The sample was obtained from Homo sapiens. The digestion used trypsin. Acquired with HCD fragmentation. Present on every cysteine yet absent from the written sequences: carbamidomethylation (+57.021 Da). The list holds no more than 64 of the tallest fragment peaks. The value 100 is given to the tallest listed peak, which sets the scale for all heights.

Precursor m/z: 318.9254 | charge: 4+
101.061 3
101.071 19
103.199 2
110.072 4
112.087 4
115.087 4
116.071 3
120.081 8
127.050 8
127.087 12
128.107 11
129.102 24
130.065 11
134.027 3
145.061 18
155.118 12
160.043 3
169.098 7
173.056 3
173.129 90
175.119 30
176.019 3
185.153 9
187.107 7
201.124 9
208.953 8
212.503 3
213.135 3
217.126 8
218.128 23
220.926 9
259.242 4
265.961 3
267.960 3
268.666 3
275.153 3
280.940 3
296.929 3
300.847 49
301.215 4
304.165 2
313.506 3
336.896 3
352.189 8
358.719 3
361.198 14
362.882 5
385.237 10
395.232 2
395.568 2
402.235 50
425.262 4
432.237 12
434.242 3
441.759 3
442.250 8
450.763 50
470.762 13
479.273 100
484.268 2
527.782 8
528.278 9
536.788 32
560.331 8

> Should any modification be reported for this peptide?
No, nothing to report.

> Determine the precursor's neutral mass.
It is 1271.672 Da, since (m/z − 1.00728) × 4 gives that value.

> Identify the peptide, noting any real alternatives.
{"TVDGPSRKAWR": "high"}

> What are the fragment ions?
479.273 y8(2+), 173.129 a2, 450.763 y7(2+), 402.235 y6(2+), 300.847 y7(3+), 536.788 y9(2+), 175.119 y1, 145.061 internal DG-CO, 361.198 y2, 470.762 y8-NH3(2+), 432.237 y3, 528.278 y9-NH3(2+), 201.124 b2, 527.782 y9-H2O(2+), 560.331 y4, 442.250 y7-NH3(2+), 112.087 Imm-R-NH3, 441.759 y7-H2O(2+), 358.719 y5(2+), 173.056 internal DG

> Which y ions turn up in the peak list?
y1, y2, y3, y4, y5, y6, y7, y8 and y9.

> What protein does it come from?
Glyceraldehyde-3-phosphate dehydrogenase, testis-specific (GAPDHS, O14556), residues 259 to 269.